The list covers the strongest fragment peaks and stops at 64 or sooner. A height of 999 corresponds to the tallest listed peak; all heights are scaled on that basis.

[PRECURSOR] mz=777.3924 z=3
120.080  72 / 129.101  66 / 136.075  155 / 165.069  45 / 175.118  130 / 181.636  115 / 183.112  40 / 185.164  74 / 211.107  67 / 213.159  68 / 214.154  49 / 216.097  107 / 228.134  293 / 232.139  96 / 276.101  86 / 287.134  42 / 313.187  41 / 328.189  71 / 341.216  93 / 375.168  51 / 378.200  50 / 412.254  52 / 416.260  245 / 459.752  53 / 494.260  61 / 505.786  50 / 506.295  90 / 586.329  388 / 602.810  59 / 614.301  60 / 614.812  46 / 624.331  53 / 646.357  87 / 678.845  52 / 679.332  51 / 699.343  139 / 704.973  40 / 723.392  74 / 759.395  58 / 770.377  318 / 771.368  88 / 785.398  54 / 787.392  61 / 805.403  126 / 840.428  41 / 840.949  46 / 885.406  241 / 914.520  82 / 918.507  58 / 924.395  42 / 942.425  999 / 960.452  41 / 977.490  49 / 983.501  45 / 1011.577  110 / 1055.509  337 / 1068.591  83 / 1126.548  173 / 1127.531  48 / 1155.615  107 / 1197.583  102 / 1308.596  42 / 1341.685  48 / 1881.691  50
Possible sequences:
* VQLAETYLSQAALGDAN(-17.03)ADAIGR - moderate
Explained peaks:
120.080  72 = ? / 129.101  66 = ? / 136.075  155 = immonium Y / 165.069  45 = ? / 175.118  130 = y1 / 181.636  115 = ? / 183.112  40 = ? / 185.164  74 = ? / 211.107  67 = b2-NH3 / 213.159  68 = ? / 214.154  49 = ? / 216.097  107 = int. SQ / 228.134  293 = b2 / 232.139  96 = y2 / 276.101  86 = ? / 287.134  42 = int. SQA / 313.187  41 = int. QLA / 328.189  71 = ? / 341.216  93 = b3 / 375.168  51 = ? / 378.200  50 = int. TYL / 412.254  52 = b4 / 416.260  245 = y4 / 459.752  53 = ? / 494.260  61 = ? / 505.786  50 = ? / 506.295  90 = ? / 586.329  388 = ? / 602.810  59 = ? / 614.301  60 = ? / 614.812  46 = ? / 624.331  53 = b6-H2O / 646.357  87 = ? / 678.845  52 = ? / 679.332  51 = ? / 699.343  139 = y7 / 704.973  40 = ? / 723.392  74 = ? / 759.395  58 = ? / 770.377  318 = y8 / 771.368  88 = ? / 785.398  54 = ? / 787.392  61 = b7-H2O / 805.403  126 = b7 / 840.428  41 = ? / 840.949  46 = ? / 885.406  241 = y9 / 914.520  82 = ? / 918.507  58 = ? / 924.395  42 = ? / 942.425  999 = y10 / 960.452  41 = ? / 977.490  49 = ? / 983.501  45 = ? / 1011.577  110 = ? / 1055.509  337 = y11 / 1068.591  83 = ? / 1126.548  173 = y12 / 1127.531  48 = ? / 1155.615  107 = ? / 1197.583  102 = y13 / 1308.596  42 = ? / 1341.685  48 = ? / 1881.691  50 = ?

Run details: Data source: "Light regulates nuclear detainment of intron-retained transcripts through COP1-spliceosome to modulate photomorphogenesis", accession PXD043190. Sample species: Arabidopsis thaliana. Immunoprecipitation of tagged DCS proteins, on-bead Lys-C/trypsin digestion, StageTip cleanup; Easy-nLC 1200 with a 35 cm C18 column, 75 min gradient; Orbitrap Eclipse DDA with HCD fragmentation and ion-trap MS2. Recorded for this sample: genotype: DCS3 overexpression (HA tag); treatment: immunoprecipitation bait DCS3 (HA tag). Digestion of the proteins employed trypsin. MS/MS fragmentation: HCD.